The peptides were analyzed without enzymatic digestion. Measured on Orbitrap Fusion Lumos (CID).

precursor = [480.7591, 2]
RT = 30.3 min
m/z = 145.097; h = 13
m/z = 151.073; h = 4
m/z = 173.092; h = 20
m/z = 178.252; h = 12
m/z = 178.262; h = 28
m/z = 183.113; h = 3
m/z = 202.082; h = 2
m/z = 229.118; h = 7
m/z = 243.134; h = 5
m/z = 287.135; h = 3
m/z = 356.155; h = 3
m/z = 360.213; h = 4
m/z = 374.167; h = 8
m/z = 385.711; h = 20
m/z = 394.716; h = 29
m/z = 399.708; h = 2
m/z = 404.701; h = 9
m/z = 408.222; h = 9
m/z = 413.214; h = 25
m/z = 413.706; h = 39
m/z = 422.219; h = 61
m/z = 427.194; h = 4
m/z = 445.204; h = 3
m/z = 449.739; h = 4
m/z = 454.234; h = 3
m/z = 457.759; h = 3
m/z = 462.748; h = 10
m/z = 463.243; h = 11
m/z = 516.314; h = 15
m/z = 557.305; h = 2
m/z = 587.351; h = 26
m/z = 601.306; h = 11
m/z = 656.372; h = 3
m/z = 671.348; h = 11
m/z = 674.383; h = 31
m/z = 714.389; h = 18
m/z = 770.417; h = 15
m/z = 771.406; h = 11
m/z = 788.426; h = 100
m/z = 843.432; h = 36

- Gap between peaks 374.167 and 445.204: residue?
  The residue matching the gap of 71.037 is alanine (A), residue mass 71.037.

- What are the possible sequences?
  TANSARLEV [0.99]

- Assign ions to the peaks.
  {"145.10": "a2", "173.09": "b2", "202.08": "internal NS", "229.12": "y2-H2O", "243.13": "internal LE", "287.14": "b3", "356.16": "b4-H2O", "360.21": "y3", "374.17": "b4", "385.71": "y7-H2O++", "394.72": "y7++", "413.21": "b8-H2O++", "413.71": "b8-NH3++", "422.22": "b8++", "427.19": "b5-H2O", "445.20": "b5", "516.31": "y4", "587.35": "y5", "601.31": "b6", "656.37": "y6-H2O", "674.38": "y6", "714.39": "b7", "770.42": "y7-H2O", "771.41": "y7-NH3", "788.43": "y7", "843.43": "b8"}

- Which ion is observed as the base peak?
  The ion at m/z 788.426 is y7, corresponding to the last 7 residues (NSARLEV), charge 1+.

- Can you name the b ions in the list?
  b2, b3, b4, b5, b6, b7 and b8.

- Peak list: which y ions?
  y3, y4, y5, y6 and y7.

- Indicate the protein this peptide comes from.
  Glial fibrillary acidic protein (GFAP, P14136), residues 131 to 139.